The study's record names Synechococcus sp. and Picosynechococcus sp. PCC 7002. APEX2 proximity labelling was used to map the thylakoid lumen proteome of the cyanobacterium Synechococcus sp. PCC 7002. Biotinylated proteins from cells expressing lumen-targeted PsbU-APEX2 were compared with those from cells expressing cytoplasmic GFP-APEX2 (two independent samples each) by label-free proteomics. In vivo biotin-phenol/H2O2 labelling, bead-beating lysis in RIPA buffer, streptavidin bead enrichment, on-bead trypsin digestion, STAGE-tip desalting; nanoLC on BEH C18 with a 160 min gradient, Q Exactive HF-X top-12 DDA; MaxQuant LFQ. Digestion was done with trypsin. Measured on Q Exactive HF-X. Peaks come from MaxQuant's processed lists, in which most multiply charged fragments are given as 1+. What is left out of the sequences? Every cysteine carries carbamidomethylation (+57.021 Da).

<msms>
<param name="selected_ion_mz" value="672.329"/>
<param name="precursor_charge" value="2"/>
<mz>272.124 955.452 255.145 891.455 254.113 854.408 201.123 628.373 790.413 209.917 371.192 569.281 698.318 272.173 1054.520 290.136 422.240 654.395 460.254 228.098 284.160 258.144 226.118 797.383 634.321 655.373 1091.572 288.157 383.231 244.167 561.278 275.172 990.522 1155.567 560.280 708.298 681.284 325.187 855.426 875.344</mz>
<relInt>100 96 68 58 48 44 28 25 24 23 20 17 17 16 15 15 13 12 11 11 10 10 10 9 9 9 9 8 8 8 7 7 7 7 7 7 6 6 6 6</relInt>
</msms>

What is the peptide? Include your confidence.
1. STTVTGVEM[+15.9949]FQK	99%

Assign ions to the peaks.
201.123	internal TV
258.144	y2-NH3
272.124	b3-H2O
275.172	y2
290.136	b3
371.192	b4-H2O
422.240	y3
569.281	y4
634.321	y5-CH4SO
681.284	y5-NH3
698.318	y5
790.413	y7-CH4SO
797.383	y6
854.408	y7
891.455	y8-CH4SO
955.452	y8
990.522	y9-CH4SO
1054.520	y9
1091.572	y10-CH4SO
1155.567	y10

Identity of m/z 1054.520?
That peak, m/z 1054.520, is y9: the last 9 residues (VTGVEMFQK), charge 1+.

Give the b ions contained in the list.
b3.

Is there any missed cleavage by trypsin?
Count: 0.

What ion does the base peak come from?
Identity of m/z 272.124: b3-H2O - the first 3 residues (STT), charge 1+ after loss of water.